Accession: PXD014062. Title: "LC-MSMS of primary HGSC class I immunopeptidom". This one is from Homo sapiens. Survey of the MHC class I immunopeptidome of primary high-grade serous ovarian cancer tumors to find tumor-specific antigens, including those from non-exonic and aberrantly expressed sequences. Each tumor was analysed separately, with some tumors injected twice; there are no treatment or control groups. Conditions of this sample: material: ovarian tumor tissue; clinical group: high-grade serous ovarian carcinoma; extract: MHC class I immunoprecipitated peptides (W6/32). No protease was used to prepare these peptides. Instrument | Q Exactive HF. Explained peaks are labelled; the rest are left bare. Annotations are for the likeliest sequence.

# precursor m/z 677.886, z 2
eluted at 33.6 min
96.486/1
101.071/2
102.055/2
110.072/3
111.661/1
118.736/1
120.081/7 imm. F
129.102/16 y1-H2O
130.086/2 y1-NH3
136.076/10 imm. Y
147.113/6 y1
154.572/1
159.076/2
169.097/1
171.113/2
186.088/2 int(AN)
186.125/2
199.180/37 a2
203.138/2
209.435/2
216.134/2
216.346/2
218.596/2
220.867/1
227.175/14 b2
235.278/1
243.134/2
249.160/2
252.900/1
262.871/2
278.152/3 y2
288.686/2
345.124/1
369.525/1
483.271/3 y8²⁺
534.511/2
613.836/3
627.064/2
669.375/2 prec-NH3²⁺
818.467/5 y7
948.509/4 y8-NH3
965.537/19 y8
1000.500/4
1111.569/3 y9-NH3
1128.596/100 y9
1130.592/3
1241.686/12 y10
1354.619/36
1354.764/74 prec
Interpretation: IIYFARKANMK (99%)
Elemental formula: C63H103N17O14S | Theoretical neutral mass: 1353.7591 Da | Matched intensity: 78% | Bond coverage: 6 of 10 | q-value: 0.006 | Protein's organism: Homo sapiens | Measured neutral mass: 1353.757 Da